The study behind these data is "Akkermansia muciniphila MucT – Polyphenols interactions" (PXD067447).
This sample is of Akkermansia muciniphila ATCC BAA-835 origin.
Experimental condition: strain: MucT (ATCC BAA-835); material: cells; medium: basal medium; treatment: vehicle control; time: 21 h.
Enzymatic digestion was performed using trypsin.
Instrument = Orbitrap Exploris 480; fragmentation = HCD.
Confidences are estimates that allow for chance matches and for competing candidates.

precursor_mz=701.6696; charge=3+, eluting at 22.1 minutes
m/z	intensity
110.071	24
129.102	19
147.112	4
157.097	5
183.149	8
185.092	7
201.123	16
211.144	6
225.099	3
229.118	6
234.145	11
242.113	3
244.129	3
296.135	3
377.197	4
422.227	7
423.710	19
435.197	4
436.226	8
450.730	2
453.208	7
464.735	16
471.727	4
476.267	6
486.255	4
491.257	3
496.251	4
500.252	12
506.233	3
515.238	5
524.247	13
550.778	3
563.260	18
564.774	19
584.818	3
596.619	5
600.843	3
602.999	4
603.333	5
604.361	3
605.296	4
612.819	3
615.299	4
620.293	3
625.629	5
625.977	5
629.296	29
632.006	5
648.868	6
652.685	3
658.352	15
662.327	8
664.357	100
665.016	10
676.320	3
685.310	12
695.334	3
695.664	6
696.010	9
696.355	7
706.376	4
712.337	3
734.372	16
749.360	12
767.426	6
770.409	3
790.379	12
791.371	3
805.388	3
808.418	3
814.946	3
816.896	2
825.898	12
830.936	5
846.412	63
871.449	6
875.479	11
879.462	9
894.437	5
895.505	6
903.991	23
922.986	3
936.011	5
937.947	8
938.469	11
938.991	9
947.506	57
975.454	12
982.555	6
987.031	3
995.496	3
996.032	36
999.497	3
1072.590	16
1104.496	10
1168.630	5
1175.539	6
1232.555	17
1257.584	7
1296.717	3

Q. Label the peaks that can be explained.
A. y3+ +VCR = 377.20, y5+ +GE = 563.26, y6+ +V = 662.33, y7+ +S = 749.36, y8+ +P = 846.41, y8++ = 423.71, y9+ +E = 975.45, y10+ +E = 1104.50, y11+ +A = 1175.54, y12+ +G = 1232.56, y13++ +H = 685.31, y15++ +PL = 790.38, y16++ +A = 825.90, y17+++ +H = 596.62, y18++ +S = 937.95, y18+++ = 625.63, b2+ +DL = 229.12, b4+ +SH = 453.21, b5+ +A = 524.25, b8+ +PLH = 871.45, b8++ = 436.23, b9++ +G = 464.74, b10+ +A = 999.50, b10++ = 500.25, b11++ +E = 564.77, b12+ +E = 1257.58, b12++ = 629.30, y16-H2O++ = 816.90, b4-H2O+ = 435.20, b12-H2O++ = 620.29, b14-H2O++ = 712.34, a2+ = 201.12, a5+ = 496.25, prec-H2O+++ = 695.66, int VG-CO = 129.10, int VG = 157.10, int PS = 185.09, int SH = 225.10, int SVG = 244.13, int SHA = 296.14, immonium H = 110.07

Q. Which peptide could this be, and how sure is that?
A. DLSHAPLHGAEEPSVGEVCR
Posterior probability: 0.99
Further peaks fit a co-eluting peptide: IPSGPIQDKWSKYKLESK, charge 3, m/z 702.05; its peaks: y1+ = 147.11, b2+ = 211.14, y2+ = 234.15, y4+ = 476.27, y5+ = 604.36, y6+ = 767.43, b8+ = 808.42, y8+ = 982.56, y9+ = 1168.63